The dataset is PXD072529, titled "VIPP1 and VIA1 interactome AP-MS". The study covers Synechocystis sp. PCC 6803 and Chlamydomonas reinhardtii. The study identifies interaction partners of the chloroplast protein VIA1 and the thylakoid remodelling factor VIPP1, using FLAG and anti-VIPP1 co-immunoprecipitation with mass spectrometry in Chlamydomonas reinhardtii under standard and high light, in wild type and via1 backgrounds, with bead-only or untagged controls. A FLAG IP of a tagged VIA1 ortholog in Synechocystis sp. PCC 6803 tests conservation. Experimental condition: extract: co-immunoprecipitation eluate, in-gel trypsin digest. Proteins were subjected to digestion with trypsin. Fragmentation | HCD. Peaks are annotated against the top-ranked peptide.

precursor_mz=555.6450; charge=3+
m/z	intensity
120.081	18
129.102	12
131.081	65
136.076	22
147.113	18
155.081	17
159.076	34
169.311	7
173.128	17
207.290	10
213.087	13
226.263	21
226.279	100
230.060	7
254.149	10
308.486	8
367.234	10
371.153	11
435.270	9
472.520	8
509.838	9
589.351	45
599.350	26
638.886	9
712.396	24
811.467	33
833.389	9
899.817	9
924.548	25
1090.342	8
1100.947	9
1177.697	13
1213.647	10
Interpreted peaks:
- y1 +K, 147.113
- y6, 712.396
- y7 +V, 811.467
- y8 +L, 924.548
- y11 +GPV, 1177.697
- y11²⁺, 589.351
- y12²⁺ +V, 638.886
- b2 +SA, 159.076
- y1-H2O, 129.102
- b4-H2O, 371.153
- a2, 131.081
- internal GP, 155.081
- internal VGP, 254.149
- internal GPVL, 367.234
- internal VHVV, 435.270
Plausible peptides:
- SAETVGPVLVHVVTEK: very likely
Formula: C74H125N19O24 | Theoretical neutral mass: 1663.9145 Da | Precursor mass error: -0.8 ppm | Matched intensity: 52% | Precursor neutral mass: 1663.913 Da | Residues the ladder does not order: S1-A2, E3-T4, G6-V8, H11-E15